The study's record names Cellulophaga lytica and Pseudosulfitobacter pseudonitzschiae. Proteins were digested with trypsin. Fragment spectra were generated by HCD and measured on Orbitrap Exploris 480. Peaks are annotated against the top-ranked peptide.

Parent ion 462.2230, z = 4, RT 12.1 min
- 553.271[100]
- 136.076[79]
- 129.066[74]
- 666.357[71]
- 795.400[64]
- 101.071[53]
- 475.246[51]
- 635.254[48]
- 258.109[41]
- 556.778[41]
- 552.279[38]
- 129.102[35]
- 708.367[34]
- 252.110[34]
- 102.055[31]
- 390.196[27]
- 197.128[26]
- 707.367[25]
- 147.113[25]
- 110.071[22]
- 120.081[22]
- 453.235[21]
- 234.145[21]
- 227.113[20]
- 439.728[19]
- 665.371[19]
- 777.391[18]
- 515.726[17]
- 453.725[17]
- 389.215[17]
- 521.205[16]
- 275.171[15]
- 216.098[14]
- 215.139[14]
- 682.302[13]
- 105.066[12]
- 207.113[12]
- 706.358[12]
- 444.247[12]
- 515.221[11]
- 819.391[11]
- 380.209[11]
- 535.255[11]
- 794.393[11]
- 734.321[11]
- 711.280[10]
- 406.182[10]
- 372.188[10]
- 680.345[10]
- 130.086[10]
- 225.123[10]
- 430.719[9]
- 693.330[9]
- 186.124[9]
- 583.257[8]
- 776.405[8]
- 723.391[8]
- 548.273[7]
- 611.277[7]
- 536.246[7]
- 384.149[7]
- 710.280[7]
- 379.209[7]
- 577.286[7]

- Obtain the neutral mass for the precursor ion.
  By the relation M = (m/z − 1.00728) × 4, M is 1844.863 Da.

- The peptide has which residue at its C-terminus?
  It is alanine (A).

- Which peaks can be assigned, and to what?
  227.113  y2 +HA
693.330  y6
439.728  y8²⁺ +GK
475.246  y9²⁺ +A
556.778  y10²⁺ +Y
252.110  b2 +HN
406.182  b4 +PG
521.205  b5 +D
635.254  b6 +N
734.321  b7 +V
430.719  y8-H2O²⁺
372.188  internal-AGKD
384.149  internal-NPGD
110.071  H immonium
136.076  Y immonium

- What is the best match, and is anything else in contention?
  HNPGDNVYAGKDHTLHA (0.99)

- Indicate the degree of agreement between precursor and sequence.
  The expected m/z is 462.2211, making the error +4.0 ppm.

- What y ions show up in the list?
  y2, y6, y8, y9 and y10.

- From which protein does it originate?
  Large ribosomal subunit protein bL27 (rpmA, F0RE86, Cellulophaga lytica), residues 45 to 61.